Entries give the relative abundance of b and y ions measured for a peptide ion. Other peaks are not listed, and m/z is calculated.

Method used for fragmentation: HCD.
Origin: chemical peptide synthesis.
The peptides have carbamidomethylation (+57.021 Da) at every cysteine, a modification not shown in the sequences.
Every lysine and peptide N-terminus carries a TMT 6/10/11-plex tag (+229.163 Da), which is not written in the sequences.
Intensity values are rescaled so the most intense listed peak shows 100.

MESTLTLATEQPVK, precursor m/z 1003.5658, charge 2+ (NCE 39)
572.397, 100 [y3]
376.276, 71 [y1]
892.465, 42 [b6]
678.333, 39 [b4]
791.417, 36 [b5]
490.253, 33 [b2]
361.211, 25 [b1]
577.285, 22 [b3]
1076.586, 20 [b8]
1005.549, 19 [b7]
930.546, 13 [y6]
1001.583, 12 [y7]
700.456, 11 [y4]
475.344, 7 [y2]
829.498, 7 [y5]
1177.634, 7 [b9]
1306.676, 7 [b10]
1114.667, 6 [y8]
1215.715, 6 [y9]
1434.735, 6 [b11]
1328.799, 3 [y10]
1516.878, 2 [y12]
1429.846, 1 [y11]
1630.856, 1 [b13]
1645.921, 1 [y13]

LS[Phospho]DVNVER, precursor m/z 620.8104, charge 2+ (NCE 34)
175.119, 100 [y1]
616.341, 74 [y5]
343.254, 35 [b1]
731.368, 20 [y6]
625.280, 16 [b3]
838.391, 13 [b5]
517.273, 11 [y4]
304.162, 8 [y2]
403.230, 5 [y3]
724.348, 4 [b4]

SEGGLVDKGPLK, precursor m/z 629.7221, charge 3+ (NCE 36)
500.850, 100 [y5++]
887.467, 60 [b7]
643.434, 26 [y4]
376.276, 22 [y1]
721.461, 17 [y10++]
586.413, 16 [y3]
622.866, 16 [b8++]
446.245, 14 [b2]
651.377, 14 [b9++]
673.372, 14 [b5]
772.440, 11 [b6]
317.202, 10 [b1]
756.445, 10 [b11++]
558.363, 9 [y6++]
560.288, 9 [b4]
785.982, 8 [y11++]
607.897, 6 [y7++]
692.950, 5 [y9++]
503.266, 4 [b3]
1000.692, 4 [y5]
1115.719, 4 [y6]
489.360, 3 [y2]
699.903, 3 [b10++]
664.439, 2 [y8++]
1214.787, 1 [y7]
1301.747, 1 [b9]